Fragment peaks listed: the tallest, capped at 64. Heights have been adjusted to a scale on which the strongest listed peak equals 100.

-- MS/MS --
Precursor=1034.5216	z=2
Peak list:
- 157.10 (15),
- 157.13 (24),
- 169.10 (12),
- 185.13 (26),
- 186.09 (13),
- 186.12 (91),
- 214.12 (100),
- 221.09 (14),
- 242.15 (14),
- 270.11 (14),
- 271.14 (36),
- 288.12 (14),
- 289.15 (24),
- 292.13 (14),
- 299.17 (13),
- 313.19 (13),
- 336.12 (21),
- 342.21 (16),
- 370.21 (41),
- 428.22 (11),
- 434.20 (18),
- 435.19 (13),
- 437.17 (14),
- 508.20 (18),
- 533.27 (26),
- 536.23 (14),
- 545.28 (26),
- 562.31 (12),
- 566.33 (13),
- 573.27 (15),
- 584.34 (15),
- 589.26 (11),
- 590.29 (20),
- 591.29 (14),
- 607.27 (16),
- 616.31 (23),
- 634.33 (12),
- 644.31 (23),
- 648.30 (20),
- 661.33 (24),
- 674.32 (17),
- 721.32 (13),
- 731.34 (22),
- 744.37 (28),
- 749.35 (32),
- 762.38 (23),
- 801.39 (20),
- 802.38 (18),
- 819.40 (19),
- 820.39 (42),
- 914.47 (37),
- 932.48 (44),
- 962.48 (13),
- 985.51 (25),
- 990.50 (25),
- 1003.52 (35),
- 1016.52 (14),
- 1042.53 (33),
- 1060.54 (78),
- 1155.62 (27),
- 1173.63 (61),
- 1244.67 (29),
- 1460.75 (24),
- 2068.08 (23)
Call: AIGQGYATGLAGIATDYGVNVG
P(correct): 99%
Next best: n/a
Formula: C91H142N24O31 | Precursor mass error: +0.7 ppm | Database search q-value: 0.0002 | Source protein: General stress protein 16U (yceD2, A0ABY3YW39) | Protein positions: 171-192 | Residues the ladder does not order: A1-I2, G5-Y6, T15-D16, Y17-V19, N20-G22
What each peak is: 289.15 y3; 185.13 b2; 242.15 b3; 370.21 b4; 590.29 b6; 661.33 b7; 762.38 b8; 819.40 b9; 932.48 b10; 1003.52 b11; 1060.54 b12; 1173.63 b13; 1244.67 b14; 1460.75 b16; 157.10 y2-H2O; 271.14 y3-H2O; 428.22 y5-NH3; 990.50 y10-H2O; 573.27 b6-NH3; 744.37 b8-H2O; 801.39 b9-H2O; 802.38 b9-NH3; 914.47 b10-H2O; 985.51 b11-H2O; 1042.53 b12-H2O; 1155.62 b13-H2O; 157.13 a2; 342.21 a4; 186.09 internal GQ; 186.12 internal VN-CO; 214.12 internal VN; 221.09 internal GY; 270.11 internal ATD-H2O; 288.12 internal ATD; 292.13 internal GYA; 299.17 internal IGQ; 313.19 internal VNV; 336.12 internal DYG; 434.20 internal YGVN; 435.19 internal DYGV; 437.17 internal TDYG

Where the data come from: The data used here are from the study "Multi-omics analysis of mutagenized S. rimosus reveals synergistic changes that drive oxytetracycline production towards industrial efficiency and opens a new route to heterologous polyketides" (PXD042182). Origin (species): Streptomyces rimosus subsp. rimosus. Peptides were generated by digestion with trypsin. MS used: Q Exactive HF. Where isotope peaks gave a fragment's charge, it was converted to its singly charged m/z.